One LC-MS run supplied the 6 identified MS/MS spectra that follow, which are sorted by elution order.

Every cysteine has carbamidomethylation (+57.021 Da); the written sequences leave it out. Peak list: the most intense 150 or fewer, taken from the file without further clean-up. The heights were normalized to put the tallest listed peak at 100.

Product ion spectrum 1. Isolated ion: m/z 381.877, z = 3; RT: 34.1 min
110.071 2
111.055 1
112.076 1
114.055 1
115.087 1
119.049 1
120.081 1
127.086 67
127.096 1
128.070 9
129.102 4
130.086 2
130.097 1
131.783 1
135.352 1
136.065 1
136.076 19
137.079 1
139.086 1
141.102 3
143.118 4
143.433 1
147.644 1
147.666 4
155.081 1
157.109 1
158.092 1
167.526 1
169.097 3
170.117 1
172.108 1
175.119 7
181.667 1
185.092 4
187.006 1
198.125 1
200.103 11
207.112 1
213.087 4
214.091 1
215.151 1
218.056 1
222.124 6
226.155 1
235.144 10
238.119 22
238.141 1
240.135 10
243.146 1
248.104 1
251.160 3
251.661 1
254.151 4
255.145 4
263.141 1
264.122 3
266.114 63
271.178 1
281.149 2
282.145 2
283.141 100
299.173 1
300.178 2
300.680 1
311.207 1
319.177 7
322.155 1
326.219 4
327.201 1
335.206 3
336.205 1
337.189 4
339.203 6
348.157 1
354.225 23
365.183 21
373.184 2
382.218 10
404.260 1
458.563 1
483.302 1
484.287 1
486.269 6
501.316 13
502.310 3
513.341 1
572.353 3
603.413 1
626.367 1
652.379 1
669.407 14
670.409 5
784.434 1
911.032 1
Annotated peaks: 175.119 y1 | 404.260 y3 | 501.316 y4 | 251.160 y4^2+ | 572.353 y5 | 669.407 y6 | 335.206 y6^2+ | 784.434 y7 | 263.141 b2 | 157.109 y1-H2O | 158.092 y1-NH3 | 483.302 y4-H2O | 484.287 y4-NH3 | 652.379 y6-NH3 | 235.144 a2 | 136.076 immonium Y | 137.079 immonium Y iso1 | 251.661 y4^2+ iso1 | 670.409 y6 iso1
Shortlist:
  YVPDPAPTKR (confident, 99%)
Molecular formula: C52H82N14O15
Calculated monoisotopic mass: 1142.6084 Da
Share of listed intensity explained: 16%
Protein: Putative diacyglycerol O-acyltransferase Rv0221 (Rv0221, P9WKB7)
Protein positions: 166-175
Taxon: Mycobacterium tuberculosis

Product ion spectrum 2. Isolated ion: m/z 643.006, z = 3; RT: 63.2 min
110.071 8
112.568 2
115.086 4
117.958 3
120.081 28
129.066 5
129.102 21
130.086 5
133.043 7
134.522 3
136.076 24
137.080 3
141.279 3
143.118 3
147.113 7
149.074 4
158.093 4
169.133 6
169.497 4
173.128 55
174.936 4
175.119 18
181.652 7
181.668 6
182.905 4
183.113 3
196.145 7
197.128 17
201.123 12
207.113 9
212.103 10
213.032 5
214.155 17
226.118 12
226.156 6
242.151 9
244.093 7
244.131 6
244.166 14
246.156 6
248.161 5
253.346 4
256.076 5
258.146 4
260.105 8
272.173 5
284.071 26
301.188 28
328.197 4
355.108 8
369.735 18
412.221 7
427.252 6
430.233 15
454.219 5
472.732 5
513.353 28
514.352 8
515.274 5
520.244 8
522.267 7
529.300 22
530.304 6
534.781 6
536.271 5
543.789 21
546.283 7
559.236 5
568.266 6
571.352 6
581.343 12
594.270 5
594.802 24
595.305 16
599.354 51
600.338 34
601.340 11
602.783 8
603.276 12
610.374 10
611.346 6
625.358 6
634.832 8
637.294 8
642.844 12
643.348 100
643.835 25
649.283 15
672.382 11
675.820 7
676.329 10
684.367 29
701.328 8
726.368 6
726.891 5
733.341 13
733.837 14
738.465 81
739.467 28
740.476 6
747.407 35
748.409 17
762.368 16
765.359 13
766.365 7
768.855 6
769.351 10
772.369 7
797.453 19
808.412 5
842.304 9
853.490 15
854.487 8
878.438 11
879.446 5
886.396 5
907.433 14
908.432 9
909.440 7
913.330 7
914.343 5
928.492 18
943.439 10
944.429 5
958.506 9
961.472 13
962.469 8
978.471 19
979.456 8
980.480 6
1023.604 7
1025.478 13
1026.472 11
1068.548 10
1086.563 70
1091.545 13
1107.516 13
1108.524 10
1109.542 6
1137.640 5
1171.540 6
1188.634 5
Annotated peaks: 147.113 y1 | 513.353 y4 | 738.465 y6 | 369.735 y6^2+ | 853.490 y7 | 427.252 y7^2+ | 1023.604 y9 | 1137.640 y10 | 242.151 b2 | 129.102 y1-H2O | 130.086 y1-NH3 | 701.328 b6-H2O | 772.369 b7-H2O | 1171.540 b11-H2O | 214.155 a2 | 136.076 immonium Y | 137.080 immonium Y iso1 | 514.352 y4 iso1 | 739.467 y6 iso1 | 740.476 y6 iso2 | 854.487 y7 iso1
Shortlist:
  QIAYNEANGIDPQPLRK (probable, 90%)
Molecular formula: C84H135N25O27
Calculated monoisotopic mass: 1925.9959 Da
Share of listed intensity explained: 18%
Protein: UvrABC system protein B (uvrB, P9WFC7)
Protein positions: 597-613
Taxon: Mycobacterium tuberculosis
Another precursor seems to contribute: TVGTMLGHELTK (2+, m/z 643.84): 201.123 b2 | 248.161 y2 | 258.146 b3 | 684.367 y6 | 797.453 y7 | 928.492 y8 | 1086.563 y10

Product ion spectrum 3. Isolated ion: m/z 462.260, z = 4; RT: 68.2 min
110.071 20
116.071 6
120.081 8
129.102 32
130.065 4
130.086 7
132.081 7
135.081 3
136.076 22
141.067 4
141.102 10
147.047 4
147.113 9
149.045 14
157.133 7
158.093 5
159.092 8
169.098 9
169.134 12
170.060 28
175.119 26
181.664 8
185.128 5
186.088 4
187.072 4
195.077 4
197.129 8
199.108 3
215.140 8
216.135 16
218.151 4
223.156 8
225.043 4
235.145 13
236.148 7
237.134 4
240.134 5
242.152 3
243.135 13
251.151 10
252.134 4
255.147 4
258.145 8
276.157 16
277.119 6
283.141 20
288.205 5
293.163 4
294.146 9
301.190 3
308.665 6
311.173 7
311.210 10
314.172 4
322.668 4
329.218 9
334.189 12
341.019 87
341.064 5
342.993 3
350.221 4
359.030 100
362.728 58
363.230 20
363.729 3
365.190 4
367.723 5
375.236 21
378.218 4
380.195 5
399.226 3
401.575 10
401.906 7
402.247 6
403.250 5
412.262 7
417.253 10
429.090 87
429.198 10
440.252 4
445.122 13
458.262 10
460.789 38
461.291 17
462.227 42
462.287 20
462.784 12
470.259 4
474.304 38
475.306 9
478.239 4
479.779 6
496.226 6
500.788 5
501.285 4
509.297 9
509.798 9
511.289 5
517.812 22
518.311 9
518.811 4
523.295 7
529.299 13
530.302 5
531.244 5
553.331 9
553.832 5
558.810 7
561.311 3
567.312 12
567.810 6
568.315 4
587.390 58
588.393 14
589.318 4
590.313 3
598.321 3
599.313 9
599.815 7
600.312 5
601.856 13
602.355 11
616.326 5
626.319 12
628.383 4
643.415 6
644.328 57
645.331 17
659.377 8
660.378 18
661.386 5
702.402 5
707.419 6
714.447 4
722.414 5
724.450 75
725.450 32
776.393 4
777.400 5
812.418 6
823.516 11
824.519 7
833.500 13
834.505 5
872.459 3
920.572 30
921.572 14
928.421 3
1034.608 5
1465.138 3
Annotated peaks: 175.119 y1 | 375.236 y3 | 474.304 y4 | 587.390 y5 | 724.450 y6 | 362.728 y6^2+ | 242.152 y6^3+ | 823.516 y7 | 412.262 y7^2+ | 920.572 y8 | 1034.608 y9 | 517.812 y9^2+ | 553.331 y10^2+ | 601.856 y11^2+ | 401.575 y11^3+ | 659.377 y12^2+ | 216.135 b2 | 329.218 b3 | 458.262 b4 | 529.299 b5 | 644.328 b6 | 322.668 b6^2+ | 812.418 b8 | 158.093 y1-NH3 | 707.419 y6-NH3 | 509.297 y9-NH3^2+ | 199.108 b2-NH3 | 311.210 b3-H2O | 440.252 b4-H2O | 511.289 b5-H2O | 626.319 b6-H2O | 141.102 internal PA-CO | 169.098 internal PA | 169.134 internal PV-CO | 186.088 internal AN | 187.072 internal AD | 197.129 internal PV | 215.140 internal IE-CO | 223.156 internal HL-CO | 237.134 internal VH | 243.135 internal IE | 251.151 internal HL | 283.141 internal PAN | 311.173 internal NPV | 314.172 internal IEA | 334.189 internal PVH | 350.221 internal VHL | 380.195 internal PANP | 429.198 internal IEAD | 616.326 internal PANPVH | 110.071 immonium H | 363.230 y6^2+ iso1 | 363.729 y6^2+ iso2 | 401.906 y11^3+ iso1 | 475.306 y4 iso1 | 509.798 y9-NH3^2+ iso1 | 518.311 y9^2+ iso1 | 518.811 y9^2+ iso2 | 530.302 b5 iso1 | 553.832 y10^2+ iso1 | 588.393 y5 iso1 | 602.355 y11^2+ iso1 | 645.331 b6 iso1 | 725.450 y6 iso1 | 824.519 y7 iso1 | 921.572 y8 iso1
Shortlist:
  SKIEADPANPVHLVTVR (confident, 99%)
Molecular formula: C81H136N24O25
Calculated monoisotopic mass: 1845.0108 Da
Share of listed intensity explained: 50%
Protein: Sensory transduction protein RegX3 (regX3, P9WGL9)
Protein positions: 203-219
Taxon: Mycobacterium tuberculosis

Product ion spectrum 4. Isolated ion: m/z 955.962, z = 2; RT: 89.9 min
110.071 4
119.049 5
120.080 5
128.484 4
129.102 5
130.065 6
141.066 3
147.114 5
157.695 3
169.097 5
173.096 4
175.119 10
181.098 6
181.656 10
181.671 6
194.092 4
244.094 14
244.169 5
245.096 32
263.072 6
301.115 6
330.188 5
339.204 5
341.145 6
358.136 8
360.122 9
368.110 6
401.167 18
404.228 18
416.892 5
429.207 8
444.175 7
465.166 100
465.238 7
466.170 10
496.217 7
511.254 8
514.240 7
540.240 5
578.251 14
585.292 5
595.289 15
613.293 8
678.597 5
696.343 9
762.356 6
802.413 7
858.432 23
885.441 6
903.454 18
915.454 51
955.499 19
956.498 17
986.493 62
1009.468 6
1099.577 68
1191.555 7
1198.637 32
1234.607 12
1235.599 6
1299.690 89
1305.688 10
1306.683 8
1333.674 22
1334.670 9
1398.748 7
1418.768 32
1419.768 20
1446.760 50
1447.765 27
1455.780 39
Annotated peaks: 368.110 y3 | 465.166 y4 | 578.251 y5 | 802.413 b8 | 903.454 b9 | 1234.607 b12 | 1333.674 b13 | 1446.760 b14 | 401.167 y4-CH4SO | 885.441 b9-H2O | 1305.688 a13 | 1418.768 a14 | 360.122 internal PM(ox)D | 120.080 immonium F | 466.170 y4 iso1 | 1306.683 a13 iso1 | 1334.670 b13 iso1 | 1419.768 a14 iso1 | 1447.765 b14 iso1
Shortlist:
  RTGSGETITPSFVLPM(ox)DS (probable, 90%)
Molecular formula: C81H131N21O30S
Calculated monoisotopic mass: 1909.9091 Da
Share of listed intensity explained: 35%
Protein: Encapsulin nanocompartment protein Rv1762c (Rv1762c, O06797)
Protein positions: 245-262
Taxon: Mycobacterium tuberculosis
Another precursor seems to contribute: GGADGVGVTVIAGPLEDTGAR (2+, m/z 956.49): 175.119 y1 | 301.115 b4 | 358.136 b5 | 404.228 y4 | 613.293 b8 | 858.432 y8 | 915.454 y9 | 986.493 y10 | 1099.577 y11 | 1198.637 y12 | 1299.690 y13 | 1455.780 y15

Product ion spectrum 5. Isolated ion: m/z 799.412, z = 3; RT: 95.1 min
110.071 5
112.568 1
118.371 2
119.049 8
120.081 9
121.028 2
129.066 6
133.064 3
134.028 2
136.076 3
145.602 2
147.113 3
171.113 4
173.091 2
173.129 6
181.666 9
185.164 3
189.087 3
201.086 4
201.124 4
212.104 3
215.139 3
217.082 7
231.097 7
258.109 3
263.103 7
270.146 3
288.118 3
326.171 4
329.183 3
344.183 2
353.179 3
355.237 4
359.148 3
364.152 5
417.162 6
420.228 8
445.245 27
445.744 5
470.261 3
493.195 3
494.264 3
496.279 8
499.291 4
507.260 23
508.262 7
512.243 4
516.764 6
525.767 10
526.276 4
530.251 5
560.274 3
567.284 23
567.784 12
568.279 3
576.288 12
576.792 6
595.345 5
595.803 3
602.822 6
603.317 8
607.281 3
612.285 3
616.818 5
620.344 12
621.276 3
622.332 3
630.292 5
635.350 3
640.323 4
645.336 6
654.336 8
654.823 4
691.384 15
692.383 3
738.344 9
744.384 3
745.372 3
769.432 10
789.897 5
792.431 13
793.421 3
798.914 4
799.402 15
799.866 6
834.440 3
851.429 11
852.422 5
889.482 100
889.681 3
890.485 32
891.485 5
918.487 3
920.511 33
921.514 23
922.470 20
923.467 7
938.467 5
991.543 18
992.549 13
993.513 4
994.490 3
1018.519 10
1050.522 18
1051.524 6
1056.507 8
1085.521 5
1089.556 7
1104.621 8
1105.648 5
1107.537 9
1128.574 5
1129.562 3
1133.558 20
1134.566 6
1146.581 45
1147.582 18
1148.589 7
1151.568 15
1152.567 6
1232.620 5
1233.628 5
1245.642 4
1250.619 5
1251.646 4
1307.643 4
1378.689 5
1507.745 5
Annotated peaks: 147.113 y1 | 420.228 y3 | 507.260 y4 | 620.344 y5 | 691.384 y6 | 792.431 y7 | 889.482 y8 | 445.245 y8^2+ | 1018.519 y9 | 1089.556 y10 | 1146.581 y11 | 1245.642 y12 | 217.082 b2 | 288.118 b3 | 417.162 b4 | 530.251 b5 | 738.344 b7 | 851.429 b8 | 922.470 b9 | 1050.522 b10 | 525.767 b10^2+ | 1151.568 b11 | 576.288 b11^2+ | 1250.619 b12 | 1307.643 b13 | 654.336 b13^2+ | 1378.689 b14 | 1507.745 b15 | 603.317 y5-NH3 | 1128.574 y11-H2O | 1129.562 y11-NH3 | 512.243 b5-H2O | 516.764 b10-H2O^2+ | 1133.558 b11-H2O | 567.284 b11-H2O^2+ | 1232.620 b12-H2O | 1233.628 b12-NH3 | 616.818 b12-H2O^2+ | 645.336 b13-H2O^2+ | 745.372 b15-H2O^2+ | 189.087 a2 | 793.421 p-H2O^3+ | 129.066 internal GA | 173.091 internal TA | 173.129 internal TV-CO | 201.086 internal AE | 201.124 internal TV | 258.109 internal GAE | 270.146 internal PTA | 329.183 internal QTV | 470.261 internal PTAIS | 630.292 internal PTAISC | 110.071 immonium H | 445.744 y8^2+ iso1 | 508.262 y4 iso1 | 567.784 b11-H2O^2+ iso1 | 576.792 b11^2+ iso1 | 692.383 y6 iso1 | 890.485 y8 iso1 | 891.485 y8 iso2 | 923.467 b9 iso1 | 1051.524 b10 iso1 | 1134.566 b11-H2O iso1 | 1147.582 y11 iso1 | 1148.589 y11 iso2 | 1152.567 b11 iso1
Shortlist:
  TDAELAHLAQTVGAEPTAISCIK (confident, 99%)
Molecular formula: C102H170N28O36S
Calculated monoisotopic mass: 2395.2053 Da
Share of listed intensity explained: 66%
Protein: Serine/threonine-protein kinase PknE (pknE, P9WI77)
Protein positions: 494-516
Taxon: Mycobacterium tuberculosis
Another precursor seems to contribute: FDTELAPEVVTFTK (2+, m/z 798.91): 263.103 b2 | 364.152 b3 | 493.195 b4 | 496.279 y4 | 595.345 y5 | 920.511 y8 | 991.543 y9

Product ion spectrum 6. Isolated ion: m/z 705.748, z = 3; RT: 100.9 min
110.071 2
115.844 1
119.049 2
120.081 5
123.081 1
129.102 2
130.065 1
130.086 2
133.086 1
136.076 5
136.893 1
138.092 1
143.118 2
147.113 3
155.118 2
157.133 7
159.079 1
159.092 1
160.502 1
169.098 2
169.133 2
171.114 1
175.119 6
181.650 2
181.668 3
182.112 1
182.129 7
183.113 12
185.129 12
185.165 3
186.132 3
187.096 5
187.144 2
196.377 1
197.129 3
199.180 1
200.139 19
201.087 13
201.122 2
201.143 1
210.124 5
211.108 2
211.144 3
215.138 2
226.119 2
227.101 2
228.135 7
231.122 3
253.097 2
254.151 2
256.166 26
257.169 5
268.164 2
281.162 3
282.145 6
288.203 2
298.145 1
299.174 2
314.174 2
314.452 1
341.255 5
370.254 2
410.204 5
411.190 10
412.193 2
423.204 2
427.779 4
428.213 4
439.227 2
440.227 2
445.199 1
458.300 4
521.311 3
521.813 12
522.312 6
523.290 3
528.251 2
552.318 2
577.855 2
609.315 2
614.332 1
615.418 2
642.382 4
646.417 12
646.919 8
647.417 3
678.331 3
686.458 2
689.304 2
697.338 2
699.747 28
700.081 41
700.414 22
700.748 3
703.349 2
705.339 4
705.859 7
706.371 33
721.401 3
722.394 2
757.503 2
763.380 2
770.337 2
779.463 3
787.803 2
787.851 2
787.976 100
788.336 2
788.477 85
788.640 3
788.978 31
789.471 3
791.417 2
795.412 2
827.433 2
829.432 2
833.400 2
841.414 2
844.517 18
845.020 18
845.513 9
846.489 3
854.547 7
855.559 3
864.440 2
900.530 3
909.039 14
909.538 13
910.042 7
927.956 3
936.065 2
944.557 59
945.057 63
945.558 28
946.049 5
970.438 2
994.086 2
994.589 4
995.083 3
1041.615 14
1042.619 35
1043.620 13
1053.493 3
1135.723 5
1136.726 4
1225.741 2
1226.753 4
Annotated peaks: 175.119 y1 | 288.203 y2 | 615.418 y5 | 686.458 y6 | 757.503 y7 | 854.547 y8 | 427.779 y8^2+ | 1135.723 y11 | 646.417 y12^2+ | 787.976 y15^2+ | 844.517 y16^2+ | 909.039 y17^2+ | 944.557 y18^2+ | 994.086 y19^2+ | 228.135 b2 | 299.174 b3 | 428.213 b4 | 779.463 y15-NH3^2+ | 900.530 y17-NH3^2+ | 210.124 b2-H2O | 211.108 b2-NH3 | 281.162 b3-H2O | 282.145 b3-NH3 | 410.204 b4-H2O | 411.190 b4-NH3 | 523.290 b5-H2O | 200.139 a2 | 699.747 p-H2O^3+ | 700.081 p-NH3^3+ | 143.118 internal VA-CO | 157.133 internal AL-CO | 169.098 internal PA | 171.114 internal VA | 185.129 internal AL | 187.144 internal LT-CO | 197.129 internal LT-H2O | 201.087 internal AE | 211.144 internal IP | 215.138 internal LT | 256.166 internal AAL | 314.174 internal AEI | 440.227 internal PADR | 521.311 internal PALPAA | 186.132 internal AL iso1 | 201.143 a2 iso1 | 257.169 internal AAL iso1 | 412.193 b4-NH3 iso1 | 646.919 y12^2+ iso1 | 647.417 y12^2+ iso2 | 700.414 p-NH3^3+ iso1 | 700.748 p-NH3^3+ iso2 | 788.477 y15^2+ iso1 | 788.978 y15^2+ iso2 | 845.020 y16^2+ iso1 | 909.538 y17^2+ iso1 | 910.042 y17^2+ iso2 | 945.057 y18^2+ iso1 | 945.558 y18^2+ iso2 | 994.589 y19^2+ iso1 | 995.083 y19^2+ iso2 | 1136.726 y11 iso1
Shortlist:
  QVAEIPADRPALPAALTILR (confident, 99%)
Molecular formula: C95H163N27O27
Calculated monoisotopic mass: 2114.2212 Da
Share of listed intensity explained: 70%
Protein: Uncharacterized HTH-type transcriptional regulator Rv2912c (Rv2912c, P9WMC7)
Protein positions: 77-96
Taxon: Mycobacterium tuberculosis

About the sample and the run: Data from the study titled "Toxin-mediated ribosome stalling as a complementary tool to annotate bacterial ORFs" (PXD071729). The material is from Mycobacterium tuberculosis H37Rv. The peptides come from proteins digested with trypsin. Data were collected on Orbitrap Eclipse.